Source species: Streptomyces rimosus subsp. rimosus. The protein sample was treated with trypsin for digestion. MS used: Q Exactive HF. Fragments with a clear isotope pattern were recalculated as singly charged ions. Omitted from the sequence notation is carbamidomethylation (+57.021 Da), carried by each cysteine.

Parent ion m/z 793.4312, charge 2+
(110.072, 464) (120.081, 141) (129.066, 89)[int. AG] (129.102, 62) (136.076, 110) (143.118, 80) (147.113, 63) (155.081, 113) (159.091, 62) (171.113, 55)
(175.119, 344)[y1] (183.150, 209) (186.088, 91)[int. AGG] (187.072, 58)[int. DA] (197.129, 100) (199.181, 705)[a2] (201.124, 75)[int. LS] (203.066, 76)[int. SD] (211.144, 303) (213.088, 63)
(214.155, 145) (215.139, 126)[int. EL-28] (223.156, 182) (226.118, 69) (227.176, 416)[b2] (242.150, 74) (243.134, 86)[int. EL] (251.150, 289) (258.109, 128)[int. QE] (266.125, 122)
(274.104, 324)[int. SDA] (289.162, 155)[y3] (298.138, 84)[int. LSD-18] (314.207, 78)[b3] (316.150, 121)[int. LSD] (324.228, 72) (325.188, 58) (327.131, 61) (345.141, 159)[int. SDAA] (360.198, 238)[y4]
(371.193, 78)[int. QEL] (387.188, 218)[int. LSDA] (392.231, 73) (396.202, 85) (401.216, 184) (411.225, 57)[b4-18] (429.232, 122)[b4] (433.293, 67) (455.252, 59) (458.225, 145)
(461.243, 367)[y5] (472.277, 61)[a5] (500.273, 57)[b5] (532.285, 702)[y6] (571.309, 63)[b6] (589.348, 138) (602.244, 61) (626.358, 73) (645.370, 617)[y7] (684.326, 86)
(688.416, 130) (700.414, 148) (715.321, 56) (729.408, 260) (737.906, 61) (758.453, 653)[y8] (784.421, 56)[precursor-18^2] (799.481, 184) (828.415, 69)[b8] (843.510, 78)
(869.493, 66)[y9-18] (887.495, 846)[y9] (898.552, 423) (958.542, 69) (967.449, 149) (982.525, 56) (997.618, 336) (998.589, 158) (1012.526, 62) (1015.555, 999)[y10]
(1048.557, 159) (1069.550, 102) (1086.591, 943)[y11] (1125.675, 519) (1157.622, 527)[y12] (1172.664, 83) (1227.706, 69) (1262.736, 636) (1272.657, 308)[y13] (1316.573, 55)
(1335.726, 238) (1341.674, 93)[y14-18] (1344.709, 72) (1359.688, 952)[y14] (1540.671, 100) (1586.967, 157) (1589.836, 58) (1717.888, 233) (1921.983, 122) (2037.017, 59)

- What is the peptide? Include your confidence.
  LLSDAAQELLATAGGR
ID confidence: very strong